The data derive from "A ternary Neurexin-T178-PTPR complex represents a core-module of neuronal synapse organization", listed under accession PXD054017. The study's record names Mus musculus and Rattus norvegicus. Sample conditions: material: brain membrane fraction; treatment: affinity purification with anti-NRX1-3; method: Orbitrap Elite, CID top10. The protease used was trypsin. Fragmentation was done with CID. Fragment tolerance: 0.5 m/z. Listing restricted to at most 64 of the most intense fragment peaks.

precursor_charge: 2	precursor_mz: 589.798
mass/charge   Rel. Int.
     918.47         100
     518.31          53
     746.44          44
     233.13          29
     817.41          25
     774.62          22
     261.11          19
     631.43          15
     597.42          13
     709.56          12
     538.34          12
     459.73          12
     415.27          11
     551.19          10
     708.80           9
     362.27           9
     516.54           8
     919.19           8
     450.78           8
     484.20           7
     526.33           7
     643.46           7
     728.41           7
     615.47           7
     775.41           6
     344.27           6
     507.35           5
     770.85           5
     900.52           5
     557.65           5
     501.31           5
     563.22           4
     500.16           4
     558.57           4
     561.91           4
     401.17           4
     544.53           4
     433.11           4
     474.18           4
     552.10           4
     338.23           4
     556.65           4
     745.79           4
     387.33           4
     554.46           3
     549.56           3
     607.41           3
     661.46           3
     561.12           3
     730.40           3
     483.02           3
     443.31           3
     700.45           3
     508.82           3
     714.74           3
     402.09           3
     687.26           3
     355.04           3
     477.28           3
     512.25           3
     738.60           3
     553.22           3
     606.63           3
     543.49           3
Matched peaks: 233.13 a_2, 261.11 y_2 or b_2, 344.27 b_3-H2O, 362.27 b_3, 415.27 b_4-H2O, 459.73 y_8++, 501.31 y_4-NH3, 516.54 y_9++, 518.31 y_4, 631.43 y_5, 643.46 b_6-H2O, 661.46 b_6, 728.41 y_6-H2O, 730.40 a_7, 746.44 y_6, 817.41 y_7, 918.47 y_8
Putative peptide: FITAS[Formyl]LPC[Carbamidomethyl]NK, good
Molecular formula: C52H83N13O16S
Intensity explained: 59%
Bond coverage: 6 of 9
Measured neutral mass: 1177.581 Da
Order not shown by the fragments: P7-K10